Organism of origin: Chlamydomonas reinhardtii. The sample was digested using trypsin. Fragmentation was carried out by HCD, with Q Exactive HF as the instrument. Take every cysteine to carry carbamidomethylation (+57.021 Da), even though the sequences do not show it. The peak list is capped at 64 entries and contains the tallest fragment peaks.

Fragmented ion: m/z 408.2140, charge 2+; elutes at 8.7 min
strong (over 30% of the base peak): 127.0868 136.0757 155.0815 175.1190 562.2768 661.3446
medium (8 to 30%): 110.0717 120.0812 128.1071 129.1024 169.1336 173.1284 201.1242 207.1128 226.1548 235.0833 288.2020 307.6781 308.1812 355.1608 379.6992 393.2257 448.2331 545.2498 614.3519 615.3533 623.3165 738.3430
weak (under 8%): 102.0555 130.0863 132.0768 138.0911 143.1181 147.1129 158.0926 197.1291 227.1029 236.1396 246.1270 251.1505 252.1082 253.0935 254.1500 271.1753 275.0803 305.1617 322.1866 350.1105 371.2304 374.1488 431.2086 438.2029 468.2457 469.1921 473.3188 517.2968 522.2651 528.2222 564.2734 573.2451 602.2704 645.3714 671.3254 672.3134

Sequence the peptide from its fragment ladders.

Precursor at m/z 408.2140 and 2+, hence neutral mass 814.413 Da.

For the y series, read from the C-terminus and start from water plus a proton (19.018):
y1 175.1190: +156.1012 = R
y2 288.2020: +113.0830 = L/I
y3 448.2331: +160.0311 = C(+57.02)
y4 562.2768: +114.0437 = N
y5 661.3446: +99.0678 = V
The last y ion falls 154.08 short of MH+, which corresponds to perhaps G + P (order unknown)

For the b series, read from the N-terminus and start from a proton (1.007):
b2 155.0815: +154.0742 = perhaps G + P (order unknown)
b3 254.1500: +99.0685 = V
b5 528.2222: +274.0722 = perhaps C(+57.02) + N (order unknown)
Final b -> MH+ less water: 269.19 = perhaps L/I + R (order unknown)

From these steps alone: <154.0742>VNCLR. L = Leu or Ile.

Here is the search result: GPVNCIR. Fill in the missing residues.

154.0742 Da is GP, whose residues add up to 154.074.
The whole peptide comes to 814.412 Da, against 814.413 measured.

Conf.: 99%
Peak assignments: 175.12 [y_1] | 288.20 [y_2] | 448.23 [y_3] | 562.28 [y_4] | 661.34 [y_5] | 379.70 [y_6++] | 155.08 [b_2] | 254.15 [b_3] | 528.22 [b_5] | 158.09 [y_1-NH3] | 271.18 [y_2-NH3] | 431.21 [y_3-NH3] | 545.25 [y_4-NH3] | 236.14 [b_3-H2O] | 127.09 [a_2] | 226.15 [a_3] | 169.13 [internal-PV-CO] | 197.13 [internal-PV] | 275.08 [internal-NC] | 374.15 [internal-VNC]
Likely co-fragmented peptide: AYNHDTEAFR (3+), giving 322.19 [y_2] | 393.23 [y_3] | 522.27 [y_4] | 623.32 [y_5] | 738.34 [y_6]